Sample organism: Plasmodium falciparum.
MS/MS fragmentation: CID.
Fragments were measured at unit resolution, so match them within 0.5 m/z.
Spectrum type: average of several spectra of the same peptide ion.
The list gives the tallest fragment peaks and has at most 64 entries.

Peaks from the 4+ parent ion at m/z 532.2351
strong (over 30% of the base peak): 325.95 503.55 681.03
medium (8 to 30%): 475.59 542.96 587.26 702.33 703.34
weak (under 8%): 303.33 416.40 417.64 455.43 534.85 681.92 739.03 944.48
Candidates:
1. GREEDDNKYS[Phospho]SDSFIKR	speculative, 35%
2. GREEDDNKYSS[Phospho]DSFIKR	speculative, 35%
3. GREEDDNKYSSDS[Phospho]FIKR	speculative, 10%
4. GREEDDNKY[Phospho]SSDSFIKR	speculative, 10%
These differ only in where the modification sits.
Marked peaks (top candidate):
303.33  y2
416.40  y3
325.95  y5^2
475.59  y11^3
587.26  b5
702.33  b6
944.48  b8
681.03  b11^2
739.03  b12^2
542.96  y9-H3PO4^2
703.34  b6 M+1